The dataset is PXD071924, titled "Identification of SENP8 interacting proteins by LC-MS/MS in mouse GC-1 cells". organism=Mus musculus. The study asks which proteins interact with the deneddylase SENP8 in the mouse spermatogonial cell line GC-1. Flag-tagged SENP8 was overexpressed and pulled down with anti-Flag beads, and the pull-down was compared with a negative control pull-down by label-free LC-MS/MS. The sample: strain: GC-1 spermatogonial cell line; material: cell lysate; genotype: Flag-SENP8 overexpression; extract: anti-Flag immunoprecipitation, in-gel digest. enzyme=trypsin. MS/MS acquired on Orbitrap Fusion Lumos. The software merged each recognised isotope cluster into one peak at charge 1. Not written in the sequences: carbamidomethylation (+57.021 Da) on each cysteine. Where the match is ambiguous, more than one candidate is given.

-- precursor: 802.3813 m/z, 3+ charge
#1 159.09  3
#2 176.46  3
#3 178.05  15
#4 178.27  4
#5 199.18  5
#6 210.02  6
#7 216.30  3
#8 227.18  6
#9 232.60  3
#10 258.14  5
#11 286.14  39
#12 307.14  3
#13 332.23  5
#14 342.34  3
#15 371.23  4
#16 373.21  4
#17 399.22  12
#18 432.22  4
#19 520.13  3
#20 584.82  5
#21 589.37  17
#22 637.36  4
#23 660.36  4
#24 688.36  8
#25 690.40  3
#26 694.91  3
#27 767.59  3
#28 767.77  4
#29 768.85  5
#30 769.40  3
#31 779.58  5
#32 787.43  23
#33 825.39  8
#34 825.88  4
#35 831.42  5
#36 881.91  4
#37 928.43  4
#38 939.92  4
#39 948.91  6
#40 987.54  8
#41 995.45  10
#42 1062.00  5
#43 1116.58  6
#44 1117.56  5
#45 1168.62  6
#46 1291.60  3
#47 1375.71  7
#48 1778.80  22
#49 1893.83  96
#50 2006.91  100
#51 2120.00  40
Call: GDILLDENCCVESLPDKDGKK
Est. probability: 99%
Lower-ranked matches: none close
Calculated monoisotopic mass: 2404.1250 Da | Mass error: -1.2 ppm | Bonds covered: 10 of 20 | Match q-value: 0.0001 | Taxon: Mus musculus
Interpreted peaks:
int IL-CO	199.18
int IL	227.18
a3	258.14
b3	286.14
y3	332.23
a4	371.23
b4	399.22
y7	787.43
y14++	825.39
y9	987.54
y17-NH3++	995.45
y10	1116.58
y12	1375.71
y15	1778.80
y16	1893.83
y17	2006.91
y18	2120.00